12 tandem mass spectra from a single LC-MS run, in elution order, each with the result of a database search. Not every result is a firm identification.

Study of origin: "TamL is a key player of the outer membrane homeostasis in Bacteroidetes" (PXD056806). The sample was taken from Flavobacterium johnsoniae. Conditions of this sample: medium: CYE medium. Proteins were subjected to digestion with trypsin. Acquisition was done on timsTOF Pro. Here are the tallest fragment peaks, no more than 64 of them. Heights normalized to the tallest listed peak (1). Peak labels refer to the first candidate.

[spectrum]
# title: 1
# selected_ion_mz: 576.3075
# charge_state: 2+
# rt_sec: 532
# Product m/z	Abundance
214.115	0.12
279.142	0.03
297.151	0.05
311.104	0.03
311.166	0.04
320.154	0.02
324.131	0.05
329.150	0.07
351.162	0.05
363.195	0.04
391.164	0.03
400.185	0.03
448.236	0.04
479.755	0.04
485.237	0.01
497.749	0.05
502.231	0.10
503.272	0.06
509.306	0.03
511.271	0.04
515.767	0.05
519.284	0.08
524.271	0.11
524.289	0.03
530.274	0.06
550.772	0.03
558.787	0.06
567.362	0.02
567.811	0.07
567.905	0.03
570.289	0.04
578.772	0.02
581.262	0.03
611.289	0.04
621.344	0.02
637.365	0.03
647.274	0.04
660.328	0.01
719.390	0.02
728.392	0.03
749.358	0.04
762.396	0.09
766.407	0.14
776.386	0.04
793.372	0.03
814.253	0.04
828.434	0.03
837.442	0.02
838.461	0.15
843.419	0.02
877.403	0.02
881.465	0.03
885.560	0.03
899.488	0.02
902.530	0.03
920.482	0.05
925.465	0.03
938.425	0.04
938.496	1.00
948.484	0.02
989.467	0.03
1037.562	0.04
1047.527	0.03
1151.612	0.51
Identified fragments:
509.306  y4
637.365  y5 +Q
766.407  y6 +E
837.442  y7 +A
938.496  y8 +T
1037.562  y9 +V
519.284  y9^2
214.115  b2 +NV
877.403  b8
920.482  y8-H2O
297.151  b3-H2O
400.185  internal AEQA
Putative peptide: NVTAEQAYKK (very strong, 99%)
Theoretical neutral mass: 1150.5982 Da
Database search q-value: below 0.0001

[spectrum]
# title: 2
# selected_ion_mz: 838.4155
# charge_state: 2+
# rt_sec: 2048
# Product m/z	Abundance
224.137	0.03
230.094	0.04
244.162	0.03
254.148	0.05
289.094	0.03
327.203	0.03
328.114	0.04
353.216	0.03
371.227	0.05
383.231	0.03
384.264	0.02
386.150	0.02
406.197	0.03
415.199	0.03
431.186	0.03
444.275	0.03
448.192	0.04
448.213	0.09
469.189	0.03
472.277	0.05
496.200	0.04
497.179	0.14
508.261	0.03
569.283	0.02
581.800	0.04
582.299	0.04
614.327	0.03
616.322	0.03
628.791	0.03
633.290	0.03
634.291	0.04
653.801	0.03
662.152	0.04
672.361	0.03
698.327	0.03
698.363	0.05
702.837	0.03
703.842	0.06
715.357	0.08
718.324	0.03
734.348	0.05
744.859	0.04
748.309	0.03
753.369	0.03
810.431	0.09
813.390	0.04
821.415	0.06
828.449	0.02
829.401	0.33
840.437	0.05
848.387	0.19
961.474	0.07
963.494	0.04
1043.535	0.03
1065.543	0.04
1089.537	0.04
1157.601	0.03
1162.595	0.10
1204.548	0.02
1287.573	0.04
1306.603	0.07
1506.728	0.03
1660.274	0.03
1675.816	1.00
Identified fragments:
1089.537  y10
371.227  b3 +IEK
734.348  b6 +DTM(+15.99)
1287.573  y12-H2O
353.216  b3-H2O
569.283  b5-H2O
829.401  parent-H2O^2
1675.816  parent
Putative peptide: IEKDTM(+15.99)GEVQVPADK (weak, 55%); alternatively IEKTDM(+15.99)GEVQVPADK (very weak, 5%); alternatively something unlisted (weak, 40%)
These differ by one swap of neighbours.

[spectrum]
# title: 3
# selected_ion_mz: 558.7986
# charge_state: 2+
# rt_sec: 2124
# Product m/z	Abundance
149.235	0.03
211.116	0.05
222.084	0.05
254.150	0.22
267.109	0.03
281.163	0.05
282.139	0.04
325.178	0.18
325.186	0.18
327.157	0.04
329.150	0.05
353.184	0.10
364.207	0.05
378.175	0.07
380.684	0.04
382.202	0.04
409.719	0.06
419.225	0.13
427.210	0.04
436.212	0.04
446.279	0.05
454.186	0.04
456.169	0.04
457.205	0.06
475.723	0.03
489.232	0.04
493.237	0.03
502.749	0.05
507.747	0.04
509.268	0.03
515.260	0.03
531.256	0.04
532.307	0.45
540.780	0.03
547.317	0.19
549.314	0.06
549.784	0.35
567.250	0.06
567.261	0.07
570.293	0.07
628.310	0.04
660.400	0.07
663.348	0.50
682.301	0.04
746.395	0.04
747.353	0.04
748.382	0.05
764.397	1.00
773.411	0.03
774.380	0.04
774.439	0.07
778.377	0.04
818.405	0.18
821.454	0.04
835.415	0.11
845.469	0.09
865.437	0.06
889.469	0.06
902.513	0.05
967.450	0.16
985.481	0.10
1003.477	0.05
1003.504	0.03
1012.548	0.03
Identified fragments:
446.279  y4
547.317  y5 +T
660.400  y6 +I
774.439  y7 +N
902.513  y8 +Q
457.205  b4
570.293  b5 +I
Putative peptide: DVQNITITGR (strong, 90%)
Theoretical neutral mass: 1115.5935 Da
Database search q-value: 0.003

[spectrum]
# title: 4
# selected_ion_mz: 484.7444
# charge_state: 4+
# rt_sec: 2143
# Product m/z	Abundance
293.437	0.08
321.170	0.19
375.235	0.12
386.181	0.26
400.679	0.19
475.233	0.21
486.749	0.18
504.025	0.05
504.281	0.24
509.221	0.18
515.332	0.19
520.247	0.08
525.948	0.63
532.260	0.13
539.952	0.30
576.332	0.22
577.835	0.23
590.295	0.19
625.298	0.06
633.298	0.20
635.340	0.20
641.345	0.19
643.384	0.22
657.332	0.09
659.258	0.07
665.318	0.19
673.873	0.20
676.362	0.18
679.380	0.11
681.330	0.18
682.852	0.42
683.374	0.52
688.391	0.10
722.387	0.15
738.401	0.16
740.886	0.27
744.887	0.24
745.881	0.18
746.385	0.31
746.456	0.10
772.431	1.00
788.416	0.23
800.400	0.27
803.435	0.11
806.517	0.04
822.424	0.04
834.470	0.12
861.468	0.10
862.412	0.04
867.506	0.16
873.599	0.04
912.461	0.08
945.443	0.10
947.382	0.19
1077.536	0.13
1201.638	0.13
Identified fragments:
375.235  y3 +SLR
504.281  y4 +E
641.345  y5 +H
321.170  y5^2
867.506  y7 +LI
788.416  y13^2
525.948  y13^3
673.873  y11-H2O^2
Putative peptide: SGESPNPDRELIHESLR (strong, 90%)
Theoretical neutral mass: 1934.9446 Da
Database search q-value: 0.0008

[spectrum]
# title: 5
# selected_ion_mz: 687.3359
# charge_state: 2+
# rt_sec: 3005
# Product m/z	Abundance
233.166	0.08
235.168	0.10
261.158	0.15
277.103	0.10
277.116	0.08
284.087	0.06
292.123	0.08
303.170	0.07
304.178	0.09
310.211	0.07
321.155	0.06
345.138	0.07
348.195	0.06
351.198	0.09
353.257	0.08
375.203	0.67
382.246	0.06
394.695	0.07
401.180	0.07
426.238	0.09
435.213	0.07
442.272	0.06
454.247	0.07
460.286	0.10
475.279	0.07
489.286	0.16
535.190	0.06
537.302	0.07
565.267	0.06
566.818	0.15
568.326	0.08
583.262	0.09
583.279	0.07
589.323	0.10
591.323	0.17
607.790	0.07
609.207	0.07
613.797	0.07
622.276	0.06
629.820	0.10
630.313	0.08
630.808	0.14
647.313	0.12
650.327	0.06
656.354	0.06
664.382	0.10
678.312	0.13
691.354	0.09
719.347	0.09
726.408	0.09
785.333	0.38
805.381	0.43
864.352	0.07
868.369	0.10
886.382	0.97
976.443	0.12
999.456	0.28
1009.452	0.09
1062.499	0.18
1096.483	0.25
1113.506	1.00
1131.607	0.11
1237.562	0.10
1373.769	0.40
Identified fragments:
583.279  y5
785.333  y7 +SD
886.382  y8 +T
999.456  y9 +L
1113.506  y10 +N
613.797  y11^2 +I
261.158  b2 +FI
375.203  b3 +N
589.323  b5 +LT
565.267  y5-H2O
868.369  y8-H2O
1096.483  y10-NH3
233.166  a2
Putative peptide: FINLTSDEGYSK (very strong, 99%)
Theoretical neutral mass: 1372.6511 Da
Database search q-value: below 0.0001
Likely interfering peptide: LPVAWSASAADQR/2 at m/z 686.35, with b3 310.211, y6 647.313, y8 805.381, y10 1062.499

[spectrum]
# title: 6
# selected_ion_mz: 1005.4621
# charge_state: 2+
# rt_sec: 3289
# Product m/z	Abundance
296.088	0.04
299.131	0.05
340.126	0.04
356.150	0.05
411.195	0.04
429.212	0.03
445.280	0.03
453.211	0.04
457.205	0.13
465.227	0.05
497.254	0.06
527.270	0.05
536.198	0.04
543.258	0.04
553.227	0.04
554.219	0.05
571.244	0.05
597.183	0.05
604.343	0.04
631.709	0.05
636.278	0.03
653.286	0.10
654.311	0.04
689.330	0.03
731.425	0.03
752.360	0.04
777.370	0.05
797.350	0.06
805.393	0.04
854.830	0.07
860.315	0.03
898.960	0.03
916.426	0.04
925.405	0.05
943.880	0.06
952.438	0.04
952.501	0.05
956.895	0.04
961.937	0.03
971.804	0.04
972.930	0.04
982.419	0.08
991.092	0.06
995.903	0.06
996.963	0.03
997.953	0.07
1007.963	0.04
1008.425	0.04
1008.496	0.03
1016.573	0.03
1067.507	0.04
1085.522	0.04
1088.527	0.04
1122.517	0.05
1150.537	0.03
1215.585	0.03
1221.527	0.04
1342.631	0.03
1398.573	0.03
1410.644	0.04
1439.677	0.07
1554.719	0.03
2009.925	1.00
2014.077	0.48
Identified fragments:
453.211  y3 +DYR
653.286  y5 +EA
752.360  y6 +V
1085.522  y9 +GLY
543.258  y9^2
1342.631  y11 +EQ
1439.677  y12 +P
777.370  y13^2 +N
457.205  b4
571.244  b5 +N
797.350  b7 +PE
925.405  b8 +Q
982.419  b9 +G
1067.507  y9-H2O
340.126  b3-H2O
553.227  b5-H2O
554.219  b5-NH3
429.212  a4
996.963  parent-NH3^2
2009.925  parent
Putative peptide: ENNVNPEQGLYVEADYR (very strong, 99%)
Theoretical neutral mass: 2008.9126 Da
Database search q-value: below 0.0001

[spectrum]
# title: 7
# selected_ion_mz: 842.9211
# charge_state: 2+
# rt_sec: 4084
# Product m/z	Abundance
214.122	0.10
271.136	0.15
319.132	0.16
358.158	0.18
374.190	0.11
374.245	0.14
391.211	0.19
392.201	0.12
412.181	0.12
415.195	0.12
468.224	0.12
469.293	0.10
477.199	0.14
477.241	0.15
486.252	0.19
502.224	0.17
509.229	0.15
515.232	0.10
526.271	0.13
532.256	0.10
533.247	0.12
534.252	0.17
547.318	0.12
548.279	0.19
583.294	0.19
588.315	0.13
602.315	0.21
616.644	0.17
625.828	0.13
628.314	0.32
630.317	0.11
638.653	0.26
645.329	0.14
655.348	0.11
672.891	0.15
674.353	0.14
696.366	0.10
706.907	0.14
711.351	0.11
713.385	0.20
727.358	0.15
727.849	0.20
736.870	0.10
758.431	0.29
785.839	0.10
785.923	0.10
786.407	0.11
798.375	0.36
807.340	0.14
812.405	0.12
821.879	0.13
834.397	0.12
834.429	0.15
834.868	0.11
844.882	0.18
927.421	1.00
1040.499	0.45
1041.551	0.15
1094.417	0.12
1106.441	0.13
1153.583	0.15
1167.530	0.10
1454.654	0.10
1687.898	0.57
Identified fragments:
477.241  y4
548.279  y5 +A
711.351  y6 +Y
798.375  y7 +S
927.421  y8 +E
1040.499  y9 +I
1153.583  y10 +L
214.122  b2 +NV
271.136  b3 +G
532.256  b5 +NF
645.329  b6 +L
758.431  b7 +I
727.358  y13-H2O^2
727.849  y13-NH3^2
515.232  b5-NH3
628.314  b6-NH3
834.397  parent-NH3^2
374.245  internal FLI
Putative peptide: NVGNFLIESYASNTR (very strong, 99%)
Theoretical neutral mass: 1683.8216 Da
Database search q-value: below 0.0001

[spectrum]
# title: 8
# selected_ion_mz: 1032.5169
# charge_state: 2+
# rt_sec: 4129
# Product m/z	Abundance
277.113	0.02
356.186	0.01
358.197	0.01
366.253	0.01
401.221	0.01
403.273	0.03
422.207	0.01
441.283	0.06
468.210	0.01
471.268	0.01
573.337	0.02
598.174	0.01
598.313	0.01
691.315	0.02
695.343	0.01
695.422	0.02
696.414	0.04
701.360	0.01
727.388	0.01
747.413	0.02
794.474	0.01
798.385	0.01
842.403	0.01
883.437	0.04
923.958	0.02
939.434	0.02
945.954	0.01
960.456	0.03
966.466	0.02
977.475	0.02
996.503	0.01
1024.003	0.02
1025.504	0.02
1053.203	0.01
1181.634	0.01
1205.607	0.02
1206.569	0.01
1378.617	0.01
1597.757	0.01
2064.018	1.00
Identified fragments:
695.422  y7
794.474  y8 +V
798.385  y14^2
883.437  y16^2 +GI
356.186  b4
598.313  b6 +IE
923.958  b17^2
727.388  b7-H2O
842.403  b8-H2O
1024.003  parent-NH3^2
2064.018  parent
Putative peptide: IGQGIEFDYSC(+57.02)VHGVLAAK (strong, 90%)
Theoretical neutral mass: 2063.0146 Da
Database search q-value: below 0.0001

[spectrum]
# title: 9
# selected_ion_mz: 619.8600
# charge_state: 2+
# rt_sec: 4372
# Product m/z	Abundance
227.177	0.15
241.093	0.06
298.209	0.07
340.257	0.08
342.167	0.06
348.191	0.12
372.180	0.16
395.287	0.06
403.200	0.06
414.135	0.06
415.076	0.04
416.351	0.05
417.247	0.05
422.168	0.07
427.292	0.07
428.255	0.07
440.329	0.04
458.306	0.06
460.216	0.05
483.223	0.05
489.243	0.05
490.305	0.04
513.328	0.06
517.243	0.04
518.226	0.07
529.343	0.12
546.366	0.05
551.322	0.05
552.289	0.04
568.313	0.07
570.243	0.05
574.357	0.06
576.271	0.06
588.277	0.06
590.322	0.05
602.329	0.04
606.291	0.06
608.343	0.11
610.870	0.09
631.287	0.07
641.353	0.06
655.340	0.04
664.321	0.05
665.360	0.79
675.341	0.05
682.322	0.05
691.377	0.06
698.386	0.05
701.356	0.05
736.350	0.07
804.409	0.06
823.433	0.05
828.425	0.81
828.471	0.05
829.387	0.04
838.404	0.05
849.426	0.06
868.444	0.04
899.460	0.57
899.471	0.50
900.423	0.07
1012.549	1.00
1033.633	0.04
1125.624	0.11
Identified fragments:
551.322  y5
608.343  y6 +G
665.360  y7 +G
828.425  y8 +Y
899.460  y9 +A
1012.549  y10 +L
1125.624  y11 +L
227.177  b2 +IL
340.257  b3 +L
574.357  b5 +AY
590.322  y6-H2O
546.366  a5
348.191  internal LAY
Putative peptide: ILLAYGGGSIFK (very strong, 99%)
Theoretical neutral mass: 1237.7071 Da
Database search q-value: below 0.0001

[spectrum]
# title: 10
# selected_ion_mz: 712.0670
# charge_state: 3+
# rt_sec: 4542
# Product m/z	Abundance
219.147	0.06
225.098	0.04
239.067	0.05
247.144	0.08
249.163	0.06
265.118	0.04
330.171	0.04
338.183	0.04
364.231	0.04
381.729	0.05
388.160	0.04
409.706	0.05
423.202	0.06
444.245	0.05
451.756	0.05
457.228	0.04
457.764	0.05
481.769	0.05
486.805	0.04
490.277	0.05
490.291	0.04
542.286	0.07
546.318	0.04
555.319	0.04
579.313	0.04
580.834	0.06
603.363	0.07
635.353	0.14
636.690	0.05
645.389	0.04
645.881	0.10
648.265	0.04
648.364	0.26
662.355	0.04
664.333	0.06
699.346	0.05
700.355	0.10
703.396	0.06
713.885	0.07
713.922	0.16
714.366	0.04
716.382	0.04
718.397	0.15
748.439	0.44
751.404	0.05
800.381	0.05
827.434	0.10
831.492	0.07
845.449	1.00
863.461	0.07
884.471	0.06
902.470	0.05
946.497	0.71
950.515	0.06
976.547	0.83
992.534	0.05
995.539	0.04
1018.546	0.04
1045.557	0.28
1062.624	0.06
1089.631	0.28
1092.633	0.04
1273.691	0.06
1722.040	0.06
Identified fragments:
845.449  y7
946.497  y8 +T
1045.557  y9 +V
1273.691  y11 +DI
364.231  b3 +LIH
748.439  b7
976.547  b9 +ID
1089.631  b10 +I
645.389  b12^2 +VT
827.434  y7-H2O
225.098  internal SH
338.183  internal LSH
388.160  internal SHY
423.202  internal HAVD
699.346  internal PTLSHY
Putative peptide: LIHAVDVIDIVTPTLSHYK (strong, 90%)
Theoretical neutral mass: 2133.1834 Da
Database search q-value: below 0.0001

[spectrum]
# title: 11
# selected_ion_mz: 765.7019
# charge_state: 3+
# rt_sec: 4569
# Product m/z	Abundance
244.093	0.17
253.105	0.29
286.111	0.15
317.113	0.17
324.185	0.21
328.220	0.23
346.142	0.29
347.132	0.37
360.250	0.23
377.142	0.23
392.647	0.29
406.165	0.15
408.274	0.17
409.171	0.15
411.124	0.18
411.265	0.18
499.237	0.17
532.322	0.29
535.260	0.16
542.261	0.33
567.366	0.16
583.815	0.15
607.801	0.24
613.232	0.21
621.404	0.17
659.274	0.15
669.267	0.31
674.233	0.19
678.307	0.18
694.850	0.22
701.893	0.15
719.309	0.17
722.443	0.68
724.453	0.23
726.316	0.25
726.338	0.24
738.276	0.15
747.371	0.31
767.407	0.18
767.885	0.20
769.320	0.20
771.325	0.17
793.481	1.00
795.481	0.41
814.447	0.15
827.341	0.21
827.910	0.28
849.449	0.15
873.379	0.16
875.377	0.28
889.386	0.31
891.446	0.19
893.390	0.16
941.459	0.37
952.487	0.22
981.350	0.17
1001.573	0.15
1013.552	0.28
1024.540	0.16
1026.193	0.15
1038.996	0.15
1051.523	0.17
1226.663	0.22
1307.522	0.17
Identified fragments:
621.404  y5
722.443  y6 +T
793.481  y7 +A
1013.552  y9 +GY
542.261  b5
583.815  y11-H2O^2
873.379  b8-H2O
Putative peptide: AINENDFSYGGNGYATLTLFK (strong, 90%)
Theoretical neutral mass: 2294.0855 Da
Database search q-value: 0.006

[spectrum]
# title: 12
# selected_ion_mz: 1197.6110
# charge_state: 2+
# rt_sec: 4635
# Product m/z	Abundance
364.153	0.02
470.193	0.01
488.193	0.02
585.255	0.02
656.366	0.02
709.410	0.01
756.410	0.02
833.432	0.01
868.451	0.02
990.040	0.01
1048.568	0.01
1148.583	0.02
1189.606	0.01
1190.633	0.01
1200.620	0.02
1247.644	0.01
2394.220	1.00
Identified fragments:
1148.583  y9
1247.644  y10 +V
488.193  b5
470.193  b5-H2O
868.451  b9-H2O
2394.220  parent
Putative peptide: ETADAVSVLFNVPEQLKQDYK (weak, 60%); alternatively something unlisted (weak, 40%)